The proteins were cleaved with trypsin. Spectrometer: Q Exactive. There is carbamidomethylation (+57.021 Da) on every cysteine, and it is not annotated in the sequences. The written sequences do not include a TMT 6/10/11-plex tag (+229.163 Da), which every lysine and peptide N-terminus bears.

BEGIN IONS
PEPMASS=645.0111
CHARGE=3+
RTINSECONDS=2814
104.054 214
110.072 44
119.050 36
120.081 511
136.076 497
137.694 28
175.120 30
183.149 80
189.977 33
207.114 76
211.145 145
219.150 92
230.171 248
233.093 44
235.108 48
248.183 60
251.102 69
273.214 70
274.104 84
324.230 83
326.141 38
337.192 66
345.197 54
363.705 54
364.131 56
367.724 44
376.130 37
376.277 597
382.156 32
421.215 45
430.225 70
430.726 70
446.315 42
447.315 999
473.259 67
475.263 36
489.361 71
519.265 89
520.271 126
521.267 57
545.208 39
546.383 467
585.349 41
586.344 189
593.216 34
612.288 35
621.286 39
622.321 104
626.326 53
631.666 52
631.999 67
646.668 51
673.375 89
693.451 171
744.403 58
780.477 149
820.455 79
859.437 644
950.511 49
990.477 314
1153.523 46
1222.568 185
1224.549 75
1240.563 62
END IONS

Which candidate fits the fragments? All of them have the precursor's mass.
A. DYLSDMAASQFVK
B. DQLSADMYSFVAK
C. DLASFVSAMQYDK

Pick B, DQLSADMYSFVAK.

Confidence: very high, 99%
Fragment matches: 447.32: y2 | 859.44: b6 | 376.28: y1 | 120.08: imm F | 136.08: imm Y | 546.38: y3 | 990.48: b7 | 230.17: tag ion | 104.05: imm M | 586.34: b3 | 1222.57: b9-H2O | 693.45: y4 | 780.48: y5 | 622.32: y9-NH3^2 | 673.38: b4 | 274.10: internal-SAD | 207.11: internal-SF-CO | 251.10: internal-YS | 473.26: b2 | 1240.56: b9 | 744.40: b5 | 345.20: b1 | 235.11: internal-SF | 1153.52: b8 | 233.09: internal-YS-H2O